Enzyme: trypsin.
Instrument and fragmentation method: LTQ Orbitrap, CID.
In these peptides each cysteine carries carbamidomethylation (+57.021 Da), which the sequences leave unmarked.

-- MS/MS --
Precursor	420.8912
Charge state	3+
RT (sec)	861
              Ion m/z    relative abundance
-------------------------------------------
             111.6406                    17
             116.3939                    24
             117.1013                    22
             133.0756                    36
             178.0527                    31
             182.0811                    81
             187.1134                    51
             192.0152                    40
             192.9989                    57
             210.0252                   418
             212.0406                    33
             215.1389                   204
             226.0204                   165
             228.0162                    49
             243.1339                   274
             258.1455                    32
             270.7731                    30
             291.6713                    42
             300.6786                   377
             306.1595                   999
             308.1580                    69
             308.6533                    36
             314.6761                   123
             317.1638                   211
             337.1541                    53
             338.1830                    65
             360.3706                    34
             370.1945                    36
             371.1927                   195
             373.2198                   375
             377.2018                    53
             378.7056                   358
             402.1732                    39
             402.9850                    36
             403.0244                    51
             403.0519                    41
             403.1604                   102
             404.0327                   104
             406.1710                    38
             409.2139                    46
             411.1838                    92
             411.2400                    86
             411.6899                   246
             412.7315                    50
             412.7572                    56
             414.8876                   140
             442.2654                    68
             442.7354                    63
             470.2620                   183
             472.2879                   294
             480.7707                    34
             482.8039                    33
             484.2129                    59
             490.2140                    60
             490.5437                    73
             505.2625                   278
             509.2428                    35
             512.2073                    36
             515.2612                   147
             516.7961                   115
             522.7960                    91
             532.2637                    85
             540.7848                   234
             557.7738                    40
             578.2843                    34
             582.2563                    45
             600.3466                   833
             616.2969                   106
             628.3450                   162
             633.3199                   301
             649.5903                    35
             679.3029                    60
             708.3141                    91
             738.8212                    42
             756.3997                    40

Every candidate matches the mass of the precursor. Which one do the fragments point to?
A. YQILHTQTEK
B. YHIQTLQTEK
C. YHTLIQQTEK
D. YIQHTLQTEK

Answer: C, YHTLIQQTEK. b and y ions matched to peaks: 6 for A, 7 for B, 13 for C and 6 for D.

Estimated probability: 99%
Labelled peaks:
* 377.2018 = y(3)
* 505.2625 = y(4)
* 633.3199 = y(5)
* 317.1638 = y(5)^2+
* 480.7707 = y(8)^2+
* 402.1732 = b(3)
* 515.2612 = b(4)
* 628.3450 = b(5)
* 314.6761 = b(5)^2+
* 756.3997 = b(6)
* 378.7056 = b(6)^2+
* 442.7354 = b(7)^2+
* 557.7738 = b(9)^2+
* 258.1455 = y(2)-H2O
* 616.2969 = y(5)-NH3
* 308.1580 = y(5)-H2O^2+
* 308.6533 = y(5)-NH3^2+
* 540.7848 = y(9)-NH3^2+
* 370.1945 = b(6)-NH3^2+
* 600.3466 = a(5)
* 414.8876 = p-H2O^3+